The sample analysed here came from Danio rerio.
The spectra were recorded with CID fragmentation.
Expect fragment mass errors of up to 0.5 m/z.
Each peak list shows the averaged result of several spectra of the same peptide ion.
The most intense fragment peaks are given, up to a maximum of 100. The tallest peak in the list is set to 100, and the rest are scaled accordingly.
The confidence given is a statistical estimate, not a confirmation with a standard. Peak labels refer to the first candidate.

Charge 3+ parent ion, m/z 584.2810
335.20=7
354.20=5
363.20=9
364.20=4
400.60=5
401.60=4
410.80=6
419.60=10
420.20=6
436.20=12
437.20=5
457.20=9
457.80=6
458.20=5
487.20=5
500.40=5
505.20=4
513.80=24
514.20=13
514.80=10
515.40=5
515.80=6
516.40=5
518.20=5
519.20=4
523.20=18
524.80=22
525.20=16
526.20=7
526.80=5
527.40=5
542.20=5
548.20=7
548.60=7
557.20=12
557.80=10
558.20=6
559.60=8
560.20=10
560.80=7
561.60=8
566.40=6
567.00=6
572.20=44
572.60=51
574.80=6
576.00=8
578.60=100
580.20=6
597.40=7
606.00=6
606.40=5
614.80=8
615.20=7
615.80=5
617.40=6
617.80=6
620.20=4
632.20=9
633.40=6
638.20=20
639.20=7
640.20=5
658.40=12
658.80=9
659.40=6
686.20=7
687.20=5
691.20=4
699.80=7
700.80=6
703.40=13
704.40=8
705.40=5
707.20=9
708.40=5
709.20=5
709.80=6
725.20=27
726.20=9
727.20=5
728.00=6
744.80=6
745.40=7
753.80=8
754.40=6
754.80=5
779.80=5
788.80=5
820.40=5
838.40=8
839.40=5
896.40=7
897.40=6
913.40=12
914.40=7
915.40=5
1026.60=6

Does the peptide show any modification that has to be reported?
Yes, carbamidomethylation on C3 and carbamidomethylation on C14.

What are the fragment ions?
y(2): 335.20
y(6)++: 363.20
y(7)++: 419.60
y(3): 436.20
b(8)++: 457.20
b(9)++: 513.80
b(4): 518.20
y(4): 523.20
y(9)++: 524.80
b(10)++: 557.20
y(10)++: 560.20
parent-H2O+++: 578.60
y(5)-H2O: 620.20
b(5): 632.20
y(5): 638.20
y(5) iso1: 639.20
b(12)++: 658.40
b(6): 703.40
y(6)-H2O: 707.20
y(6): 725.20
y(6) iso1: 726.20
y(7): 838.40
y(7) iso1: 839.40
b(8): 913.40
b(8) iso1: 914.40

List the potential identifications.
LMC(cam)LNAPILSDSTC(cam)R (99%)

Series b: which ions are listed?
b4, b5, b6, b8, b9, b10 and b12.

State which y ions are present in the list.
y2, y3, y4, y5, y6, y7, y9 and y10.

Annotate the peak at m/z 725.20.
Assignment for m/z 725.20: y(6), i.e. the last 6 residues (SDSTCR), charge 1+.

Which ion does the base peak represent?
Identity of m/z 578.60: parent-H2O+++ - the whole peptide after loss of water.